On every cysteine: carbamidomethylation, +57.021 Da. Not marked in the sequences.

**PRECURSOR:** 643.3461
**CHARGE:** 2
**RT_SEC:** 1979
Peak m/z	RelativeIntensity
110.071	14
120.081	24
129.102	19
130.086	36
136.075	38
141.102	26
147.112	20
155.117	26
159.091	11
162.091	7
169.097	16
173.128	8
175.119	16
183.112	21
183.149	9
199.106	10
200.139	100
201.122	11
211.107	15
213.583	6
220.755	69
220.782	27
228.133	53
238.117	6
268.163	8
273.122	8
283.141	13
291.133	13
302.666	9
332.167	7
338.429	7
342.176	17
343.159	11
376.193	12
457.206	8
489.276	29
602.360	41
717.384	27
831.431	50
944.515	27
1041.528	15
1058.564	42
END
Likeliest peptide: NLNLNDILNSR
How sure: 80%
Lower-ranked matches: NLNLNDIINSR - 20%
The I/L forms fit the peaks equally well.
Neutral mass: 1284.678 Da
Marked peaks (best match):
m/z 175.119: y1
m/z 376.193: y3
m/z 489.276: y4
m/z 602.360: y5
m/z 717.384: y6
m/z 831.431: y7
m/z 944.515: y8
m/z 1058.564: y9
m/z 228.133: b2
m/z 342.176: b3
m/z 1041.528: y9-NH3
m/z 211.107: b2-NH3
m/z 200.139: a2
m/z 343.159: int LND
m/z 457.206: int NLND

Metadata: Sample from Plasmodium falciparum 3D7. Saponin-isolated parasites lysed in NP-40 buffer, anti-HA immunoprecipitation with protein A/G beads, SDS elution, in-gel stacking, trypsin digestion; LC-MS/MS on Q Exactive HF with HCD fragmentation. Recorded for this sample: material: asexual blood-stage parasites (saponin-isolated); genotype: PfCullin-2-cDDHA knock-in (HA-tagged); treatment: bait PfCullin-2-HA; extract: anti-HA immunoprecipitate. Proteolysis: trypsin. Tandem mass spectra were obtained on Q Exactive HF by means of HCD fragmentation.